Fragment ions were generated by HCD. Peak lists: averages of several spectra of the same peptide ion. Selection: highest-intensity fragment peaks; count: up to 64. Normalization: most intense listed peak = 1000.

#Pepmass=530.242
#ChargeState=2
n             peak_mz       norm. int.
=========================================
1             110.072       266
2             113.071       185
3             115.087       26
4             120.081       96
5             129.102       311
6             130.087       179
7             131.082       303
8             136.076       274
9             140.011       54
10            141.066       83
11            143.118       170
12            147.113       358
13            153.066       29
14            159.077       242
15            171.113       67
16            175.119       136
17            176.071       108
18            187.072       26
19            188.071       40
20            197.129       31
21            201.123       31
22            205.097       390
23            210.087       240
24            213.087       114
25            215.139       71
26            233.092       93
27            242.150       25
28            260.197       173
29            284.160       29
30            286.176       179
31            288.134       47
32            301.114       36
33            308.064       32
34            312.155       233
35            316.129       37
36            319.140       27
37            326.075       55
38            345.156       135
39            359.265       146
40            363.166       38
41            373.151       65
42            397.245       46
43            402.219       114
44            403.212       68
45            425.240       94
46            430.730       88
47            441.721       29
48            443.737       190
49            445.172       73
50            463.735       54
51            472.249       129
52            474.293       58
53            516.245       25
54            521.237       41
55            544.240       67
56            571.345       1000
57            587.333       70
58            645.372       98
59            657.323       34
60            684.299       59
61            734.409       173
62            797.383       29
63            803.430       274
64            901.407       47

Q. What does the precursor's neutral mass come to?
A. (m/z − 1.00728) × 2 = 1058.469 Da.

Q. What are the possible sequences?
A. GTS[+79.9663]YPDVLK, confident, 99%

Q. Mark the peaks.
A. 147.113: y1 +K | 260.197: y2 +L | 359.265: y3 +V | 474.293: y4 +D | 571.345: y5 +P | 286.176: y5^2 | 734.409: y6 +Y | 901.407: y7 +S[+79.9663] | 159.077: b2 +GT | 326.075: b3 +S[+79.9663] | 129.102: y1-H2O | 130.087: y1-NH3 | 803.430: y7-H3PO4 | 402.219: y7-H3PO4^2 | 141.066: b2-H2O | 308.064: b3-H2O | 131.082: a2 | 521.237: precursor-H2O^2 | 213.087: int(PD) | 312.155: int(PDV) | 425.240: int(PDVL) | 136.076: Y immonium